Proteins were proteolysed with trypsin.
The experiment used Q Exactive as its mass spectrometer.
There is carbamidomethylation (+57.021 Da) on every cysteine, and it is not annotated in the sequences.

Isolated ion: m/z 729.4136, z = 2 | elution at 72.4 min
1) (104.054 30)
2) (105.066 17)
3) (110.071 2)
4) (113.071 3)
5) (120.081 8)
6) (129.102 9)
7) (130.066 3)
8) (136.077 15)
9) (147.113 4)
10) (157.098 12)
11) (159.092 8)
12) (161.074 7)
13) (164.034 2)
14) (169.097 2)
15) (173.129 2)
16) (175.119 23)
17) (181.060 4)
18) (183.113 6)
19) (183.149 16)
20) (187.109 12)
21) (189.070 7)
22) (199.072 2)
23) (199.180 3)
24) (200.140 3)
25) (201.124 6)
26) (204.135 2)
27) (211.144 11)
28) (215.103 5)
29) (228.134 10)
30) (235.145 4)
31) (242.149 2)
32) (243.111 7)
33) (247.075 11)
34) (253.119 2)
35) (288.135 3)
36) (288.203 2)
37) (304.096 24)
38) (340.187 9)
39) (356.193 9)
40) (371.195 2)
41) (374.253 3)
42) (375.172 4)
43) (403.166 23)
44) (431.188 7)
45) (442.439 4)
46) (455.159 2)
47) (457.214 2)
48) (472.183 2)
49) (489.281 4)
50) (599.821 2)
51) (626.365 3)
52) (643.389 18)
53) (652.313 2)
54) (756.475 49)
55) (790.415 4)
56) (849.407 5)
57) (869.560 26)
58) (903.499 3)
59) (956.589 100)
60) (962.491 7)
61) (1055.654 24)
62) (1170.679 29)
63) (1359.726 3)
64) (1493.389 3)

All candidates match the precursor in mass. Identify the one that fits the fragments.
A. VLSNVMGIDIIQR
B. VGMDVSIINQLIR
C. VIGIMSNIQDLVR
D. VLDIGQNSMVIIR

Candidate B.

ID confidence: confident, 99%
Peak labels:
- 104.054: imm(M)
- 129.102: a2
- 157.098: b2
- 161.074: int. GM-CO
- 169.097: int. VS-H2O
- 173.129: int. SI-CO
- 175.119: y1
- 183.113: int. SI-H2O
- 187.109: int. VS
- 189.070: int. GM
- 200.140: int. IN-CO
- 201.124: int. SI
- 215.103: int. DV
- 228.134: int. IN
- 242.149: int. QL
- 243.111: int. NQ
- 247.075: int. MD
- 288.135: b3
- 288.203: y2
- 304.096: int. GMD
- 356.193: int. INQ
- 375.172: a4
- 403.166: b4
- 626.365: y5-NH3
- 643.389: y5
- 756.475: y6
- 869.560: y7
- 956.589: y8
- 1055.654: y9
- 1170.679: y10